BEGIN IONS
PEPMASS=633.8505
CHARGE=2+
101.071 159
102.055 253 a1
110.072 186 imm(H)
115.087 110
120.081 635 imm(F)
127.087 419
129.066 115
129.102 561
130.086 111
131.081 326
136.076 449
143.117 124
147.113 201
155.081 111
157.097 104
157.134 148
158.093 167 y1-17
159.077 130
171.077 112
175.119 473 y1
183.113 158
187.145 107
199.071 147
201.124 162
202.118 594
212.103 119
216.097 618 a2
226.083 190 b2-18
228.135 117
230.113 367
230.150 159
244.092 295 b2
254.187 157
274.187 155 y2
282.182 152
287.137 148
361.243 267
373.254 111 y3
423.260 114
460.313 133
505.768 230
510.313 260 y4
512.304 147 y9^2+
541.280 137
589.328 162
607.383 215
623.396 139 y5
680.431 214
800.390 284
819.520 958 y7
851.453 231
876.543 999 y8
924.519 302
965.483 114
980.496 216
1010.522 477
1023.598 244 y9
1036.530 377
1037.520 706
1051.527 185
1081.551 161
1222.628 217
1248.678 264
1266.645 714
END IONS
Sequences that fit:
1. ENFGPVLHVVR	99%
Mods: none | Molecular formula: C58H91N17O15 | Calculated monoisotopic mass: 1265.6881 Da | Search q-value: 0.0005 | Observed mass: 1265.686 Da

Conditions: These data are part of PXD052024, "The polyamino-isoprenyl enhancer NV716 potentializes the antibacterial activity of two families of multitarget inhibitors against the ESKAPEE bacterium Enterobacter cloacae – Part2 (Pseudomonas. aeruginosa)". Origin (species): Pseudomonas aeruginosa BWHPSA046. Target proteins of the cyclophostin/cyclipostin analog inhibitor probe CyC32yne were captured from a total lysate of Pseudomonas aeruginosa PAO1 by click-chemistry activity-based protein profiling. Probe-treated lysate was compared with a DMSO control lysate by label-free proteomics. Sample details: strain: PAO1; material: total cell lysate; extract: streptavidin enrichment of desthiobiotin-clicked proteins. Protease for the digest: trypsin. Measurements were performed with Q Exactive Plus as the instrument. The peak lists were processed by MaxQuant, which moves fragments of known charge to their 1+ m/z.